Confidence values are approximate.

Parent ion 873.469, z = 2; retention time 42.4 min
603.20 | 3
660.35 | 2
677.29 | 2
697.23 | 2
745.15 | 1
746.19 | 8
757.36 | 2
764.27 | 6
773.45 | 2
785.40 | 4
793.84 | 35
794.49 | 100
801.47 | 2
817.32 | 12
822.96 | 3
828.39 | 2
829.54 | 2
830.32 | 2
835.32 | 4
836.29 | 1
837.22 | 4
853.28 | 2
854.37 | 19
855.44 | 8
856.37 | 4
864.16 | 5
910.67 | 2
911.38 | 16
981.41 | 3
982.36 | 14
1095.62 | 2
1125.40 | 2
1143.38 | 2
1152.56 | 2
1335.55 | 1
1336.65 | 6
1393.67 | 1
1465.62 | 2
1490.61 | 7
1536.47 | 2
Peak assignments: y7 at 603.20 | y8 +G at 660.35 | y9 +P at 757.36 | y10 +P at 854.37 | y11 +G at 911.38 | y12 +A at 982.36 | y14 +GI at 1152.56 | y16 +PS at 1336.65 | y18 +PG at 1490.61 | y19^2+ +P at 794.49 | y20^2+ +G at 822.96 | b9 at 764.27 | b10 +A at 835.32 | b14 at 1143.38 | b18 at 1465.62 | y19-H2O^2+ at 785.40 | b9-H2O at 746.19 | b10-H2O at 817.32 | y10 isotope at 855.44
Putative peptide: TGPPGPSGIAGPPGPPGAAGK[+6.0201] (0.99)
Modified residues: a heavy SILAC label on K21
Cleavages seen: 12 of 20
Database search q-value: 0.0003
Protein's organism: Mus musculus

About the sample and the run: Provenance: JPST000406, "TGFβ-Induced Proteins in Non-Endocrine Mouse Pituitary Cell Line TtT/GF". Sample source (organism): Mus musculus. The sample: strain: TtT/GF; material: cultured cells; silac mix: vehicle (light) and SB431542 TGFβ receptor I inhibitor (heavy); fraction: fraction 20. The digest was prepared with trypsin. The measurements were made on LTQ Orbitrap. MS2 resolution: low (0.5 m/z tolerance).